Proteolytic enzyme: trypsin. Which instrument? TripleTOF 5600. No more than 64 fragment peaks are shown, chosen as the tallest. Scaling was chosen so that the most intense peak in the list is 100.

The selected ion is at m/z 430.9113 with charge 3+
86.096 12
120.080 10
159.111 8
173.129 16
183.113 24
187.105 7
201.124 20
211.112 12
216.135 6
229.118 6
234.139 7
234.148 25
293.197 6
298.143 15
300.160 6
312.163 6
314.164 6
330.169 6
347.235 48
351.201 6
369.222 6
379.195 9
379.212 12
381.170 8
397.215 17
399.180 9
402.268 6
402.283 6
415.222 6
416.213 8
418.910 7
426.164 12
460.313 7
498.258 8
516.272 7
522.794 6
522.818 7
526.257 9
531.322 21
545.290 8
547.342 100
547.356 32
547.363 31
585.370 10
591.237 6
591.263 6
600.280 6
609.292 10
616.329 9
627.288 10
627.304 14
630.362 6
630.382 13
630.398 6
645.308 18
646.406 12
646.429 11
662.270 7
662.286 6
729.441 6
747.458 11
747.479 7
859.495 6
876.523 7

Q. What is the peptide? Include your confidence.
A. EVSVETVSILSK
Confidence in the match: confident, 99%
Alternative assignments: n/a

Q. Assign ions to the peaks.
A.
86.10: imm. L/I
201.12: a2
211.11: b2-18
216.14: y2-18
229.12: b2
234.15: y2
298.14: b3-18
347.24: y3
397.22: b4-18
415.22: b4
460.31: y4
522.79: y10-18(2+)
526.26: b5-18
547.34: y5
627.30: b6-18
645.31: b6
646.41: y6
729.44: y7-18
747.46: y7

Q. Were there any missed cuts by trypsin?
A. The peptide contains none.

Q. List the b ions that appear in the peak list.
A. b2, b4 and b6.